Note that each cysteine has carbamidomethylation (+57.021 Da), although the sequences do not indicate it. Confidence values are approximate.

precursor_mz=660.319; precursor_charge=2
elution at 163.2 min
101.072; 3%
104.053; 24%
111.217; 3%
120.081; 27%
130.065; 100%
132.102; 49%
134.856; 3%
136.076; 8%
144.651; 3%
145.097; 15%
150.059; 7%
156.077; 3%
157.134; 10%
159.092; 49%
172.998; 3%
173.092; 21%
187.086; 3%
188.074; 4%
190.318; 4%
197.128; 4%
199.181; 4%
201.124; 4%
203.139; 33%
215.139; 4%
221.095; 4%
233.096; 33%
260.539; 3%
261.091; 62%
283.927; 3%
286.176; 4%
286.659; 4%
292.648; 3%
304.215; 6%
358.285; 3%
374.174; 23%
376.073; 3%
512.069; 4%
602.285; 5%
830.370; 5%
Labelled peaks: 132.102 (y1+); 203.139 (y2+); 261.091 (b2+); 374.174 (b3+); 602.285 (b5+); 830.370 (b7+); 286.176 (y3-H2O+); 233.096 (a2+); 145.097 (int TA-CO); 173.092 (int TA); 104.053 (immonium M); 159.092 (immonium W)
Possible identities:
1. MEILDNNWTAL (almost certain, 99%)
Intensity explained: 58% | Bond coverage: 6 of 10 | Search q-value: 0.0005 | Organism: Homo sapiens | Neutral mass: 1318.623 Da | Cleavage: one end was not made by the enzyme

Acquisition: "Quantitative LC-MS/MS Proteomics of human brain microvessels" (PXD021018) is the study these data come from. Biological source: Homo sapiens. Recorded for this sample: material: brain microvessels; extract: tryptic peptides (FASP). Protease: trypsin. Precursors were fragmented using HCD; instrument: Q Exactive HF.